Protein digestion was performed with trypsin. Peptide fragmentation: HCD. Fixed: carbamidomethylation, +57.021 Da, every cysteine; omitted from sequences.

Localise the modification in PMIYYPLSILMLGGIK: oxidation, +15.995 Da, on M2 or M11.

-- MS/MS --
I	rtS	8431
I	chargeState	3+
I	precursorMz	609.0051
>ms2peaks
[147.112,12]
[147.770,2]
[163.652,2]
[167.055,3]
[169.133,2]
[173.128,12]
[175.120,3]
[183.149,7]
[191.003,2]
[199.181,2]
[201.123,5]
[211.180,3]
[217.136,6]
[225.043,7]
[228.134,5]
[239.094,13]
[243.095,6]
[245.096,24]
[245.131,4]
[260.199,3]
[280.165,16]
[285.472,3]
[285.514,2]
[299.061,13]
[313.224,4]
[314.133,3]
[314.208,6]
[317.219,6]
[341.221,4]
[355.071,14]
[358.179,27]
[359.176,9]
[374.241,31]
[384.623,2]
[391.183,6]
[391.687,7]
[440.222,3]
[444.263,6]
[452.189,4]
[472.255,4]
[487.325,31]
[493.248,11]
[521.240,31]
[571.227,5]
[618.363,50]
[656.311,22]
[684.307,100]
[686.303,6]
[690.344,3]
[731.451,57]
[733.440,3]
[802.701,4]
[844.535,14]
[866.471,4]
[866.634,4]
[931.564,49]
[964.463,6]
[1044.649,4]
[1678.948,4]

y6 at 618.363, b5 at 684.307 and y7 at 731.451 will fit M2 but will not fit M11. The location is M2: PM[Oxidation]IYYPLSILMLGGIK.

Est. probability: 99%
Explained peaks: 684.307: b5; 731.451: y7; 618.363: y6; 931.564: y9; 521.240: b4; 487.325: y5; 374.241: y4; 358.179: b3; 245.096: b2; 656.311: a5; 844.535: y8; 147.112: y1; 173.128: int(LS-28); 493.248: a4; 359.176: int(MLGG); 317.219: y3; 217.136: int(LM-28); 314.208: int(LSI); 201.123: int(LS); 228.134: int(LGG); 341.221: int(LGGI); 1044.649: y10; 245.131: int(LM); 260.199: y2